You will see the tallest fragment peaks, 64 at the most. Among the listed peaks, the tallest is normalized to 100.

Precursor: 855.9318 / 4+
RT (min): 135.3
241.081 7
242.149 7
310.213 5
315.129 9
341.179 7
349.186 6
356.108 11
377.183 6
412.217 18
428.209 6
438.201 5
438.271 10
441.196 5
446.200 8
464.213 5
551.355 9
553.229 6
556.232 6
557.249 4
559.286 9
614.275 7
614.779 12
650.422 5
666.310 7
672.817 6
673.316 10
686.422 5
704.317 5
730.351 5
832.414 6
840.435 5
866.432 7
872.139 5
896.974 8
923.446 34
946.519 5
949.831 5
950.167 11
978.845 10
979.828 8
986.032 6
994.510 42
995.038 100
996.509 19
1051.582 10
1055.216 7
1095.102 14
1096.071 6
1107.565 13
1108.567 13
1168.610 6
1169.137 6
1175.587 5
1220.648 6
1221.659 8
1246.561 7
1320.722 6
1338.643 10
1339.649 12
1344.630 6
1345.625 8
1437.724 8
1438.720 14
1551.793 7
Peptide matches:
#1 EEDLSSFSISDLKDLSSHQLNEFLAQVLQK (confidence 60%)
Explained peaks: 241.081 b2-H2O, 356.108 b3-H2O, 556.232 b5-H2O, 686.422 y6, 949.831 y25(3+), 950.167 y25(3+)+i, 978.845 y26(3+)
Likely interfering peptide: TGAFSIPVIQIVYETLKDQQEGK, charge 3, m/z 855.46; its peaks: 377.183 b4, 464.213 b5, 704.317 y6, 832.414 y7, 1175.587 y10, 1437.724 y12

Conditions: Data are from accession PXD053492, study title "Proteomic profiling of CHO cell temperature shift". Material from Cricetulus griseus was analysed. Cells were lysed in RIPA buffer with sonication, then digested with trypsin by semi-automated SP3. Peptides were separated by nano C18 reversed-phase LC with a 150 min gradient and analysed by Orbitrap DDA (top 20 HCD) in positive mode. Sample details: strain: CHO-K1 (monoclonal antibody producing); material: cells; medium: SFM-II; treatment: temperature shift to 31 °C. The digesting enzyme was trypsin. The instrument in this experiment was Orbitrap Eclipse; ions were fragmented by HCD.